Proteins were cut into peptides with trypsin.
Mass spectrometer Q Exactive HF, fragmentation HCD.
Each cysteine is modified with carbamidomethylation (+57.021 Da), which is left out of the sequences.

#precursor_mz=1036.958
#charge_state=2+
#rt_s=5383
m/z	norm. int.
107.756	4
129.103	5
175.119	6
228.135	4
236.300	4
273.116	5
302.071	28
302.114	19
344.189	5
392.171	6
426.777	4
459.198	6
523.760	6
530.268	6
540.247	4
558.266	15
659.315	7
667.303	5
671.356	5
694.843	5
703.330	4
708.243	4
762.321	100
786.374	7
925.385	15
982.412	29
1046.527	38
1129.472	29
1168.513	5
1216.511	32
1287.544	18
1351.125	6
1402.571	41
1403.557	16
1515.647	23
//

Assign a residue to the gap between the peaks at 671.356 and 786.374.
Measured gap 115.018 versus residue mass 115.027: a match to aspartate (D).

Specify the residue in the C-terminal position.
R (arginine).

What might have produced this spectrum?
1. AVSGGWLDASFGYPSGECGR, 0.99

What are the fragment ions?
y1 = 175.119 | y3 = 392.171 | b6-H2O = 540.247 | b6 = 558.266 | b7 = 671.356 | y7 = 762.321 | b8 = 786.374 | y8 = 925.385 | y9 = 982.412 | y10 = 1129.472 | y11 = 1216.511 | y12 = 1287.544 | y13 = 1402.571 | y14 = 1515.647

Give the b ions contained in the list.
b6, b7 and b8.